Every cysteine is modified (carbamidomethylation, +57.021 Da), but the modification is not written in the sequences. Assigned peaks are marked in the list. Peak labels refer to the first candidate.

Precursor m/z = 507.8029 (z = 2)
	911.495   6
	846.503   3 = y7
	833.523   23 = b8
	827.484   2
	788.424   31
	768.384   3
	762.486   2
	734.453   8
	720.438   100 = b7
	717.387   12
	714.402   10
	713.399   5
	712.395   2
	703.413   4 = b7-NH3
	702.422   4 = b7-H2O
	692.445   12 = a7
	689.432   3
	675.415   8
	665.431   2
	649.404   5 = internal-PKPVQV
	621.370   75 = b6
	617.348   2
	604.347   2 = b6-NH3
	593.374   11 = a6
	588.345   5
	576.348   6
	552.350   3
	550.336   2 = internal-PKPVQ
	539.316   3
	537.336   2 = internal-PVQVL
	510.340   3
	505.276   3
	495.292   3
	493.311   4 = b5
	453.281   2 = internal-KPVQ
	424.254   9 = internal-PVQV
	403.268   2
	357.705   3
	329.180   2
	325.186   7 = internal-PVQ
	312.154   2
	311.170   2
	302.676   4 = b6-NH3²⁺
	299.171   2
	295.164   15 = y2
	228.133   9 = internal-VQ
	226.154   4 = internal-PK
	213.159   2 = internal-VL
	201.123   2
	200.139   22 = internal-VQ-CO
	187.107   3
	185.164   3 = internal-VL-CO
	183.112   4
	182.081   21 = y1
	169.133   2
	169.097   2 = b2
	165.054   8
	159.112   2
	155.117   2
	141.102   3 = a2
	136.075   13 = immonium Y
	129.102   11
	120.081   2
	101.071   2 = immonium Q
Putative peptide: APKPVQVLY (fairly confident, 85%); else AKPPVNLLY (doubtful, 10%)
Modified residues: none
Calculated monoisotopic mass: 1013.5910 Da
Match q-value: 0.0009
Protein match: Neurobeachin-like protein 2 (NBEAL2, Q6ZNJ1)
Position in protein: 2542-2550
Neutral mass: 1013.591 Da
Residues whose order the peaks leave open: A1-P2, K3-V5

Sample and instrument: The sample: organism: Homo sapiens infected with Mycobacterium bovis BCG; strain: THP-1; material: macrophage-like cells (PMA-differentiated); treatment: infection with BCG-GFP; extract: HLA class I-bound peptides (W6/32 immunoprecipitation); fraction: pooled odd HPLC fractions. The peptides went into the measurement without being digested by a protease. Note that the instrument was Orbitrap Fusion Lumos.